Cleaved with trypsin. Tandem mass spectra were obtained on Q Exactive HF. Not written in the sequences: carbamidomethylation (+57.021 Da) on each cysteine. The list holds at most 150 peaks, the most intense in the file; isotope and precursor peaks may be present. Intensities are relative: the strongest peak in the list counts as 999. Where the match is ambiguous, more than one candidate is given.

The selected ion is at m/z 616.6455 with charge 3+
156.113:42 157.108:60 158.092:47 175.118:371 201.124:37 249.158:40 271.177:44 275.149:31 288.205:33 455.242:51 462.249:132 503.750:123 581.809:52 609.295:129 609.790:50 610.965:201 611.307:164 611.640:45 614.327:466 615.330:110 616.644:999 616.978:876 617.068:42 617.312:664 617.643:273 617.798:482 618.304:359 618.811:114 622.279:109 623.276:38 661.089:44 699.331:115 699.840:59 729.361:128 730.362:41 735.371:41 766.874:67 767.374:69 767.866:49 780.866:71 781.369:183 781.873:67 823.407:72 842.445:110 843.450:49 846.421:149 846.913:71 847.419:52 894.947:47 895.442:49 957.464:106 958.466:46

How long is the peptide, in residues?
Its length is 14 residues.

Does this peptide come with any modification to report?
No, none.

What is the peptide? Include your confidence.
RYAACIRDLDYYLR
Estimated probability: 0.99

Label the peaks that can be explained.
y1 at 175.118, y2 at 288.205, y4 at 614.327, y5 at 729.361, y6 at 842.445, y7 at 957.464, y13++ at 846.421, b4 at 462.249, b5 at 622.279, b6 at 735.371, b8++ at 503.750, b11++ at 699.331, b12++ at 780.866, y1-H2O at 157.108, y1-NH3 at 158.092, y2-NH3 at 271.177, b10-NH3++ at 609.295, precursor-NH3+++ at 610.965, precursor+++ at 616.644, y4 isotope at 615.330, precursor+++ isotope at 616.978, precursor+++ 2nd isotope at 617.312, precursor+++ 3rd isotope at 617.643, y5 isotope at 730.362, y6 isotope at 843.450, y7 isotope at 958.466

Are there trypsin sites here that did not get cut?
2: after R1 and R7.

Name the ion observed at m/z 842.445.
At m/z 842.445: y6, corresponding to the last 6 residues (LDYYLR), charge 1+.

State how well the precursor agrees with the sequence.
That is an error of -0.1 ppm, since the calculated m/z is 616.6456.

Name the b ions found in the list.
b4, b5, b6, b8, b11 and b12.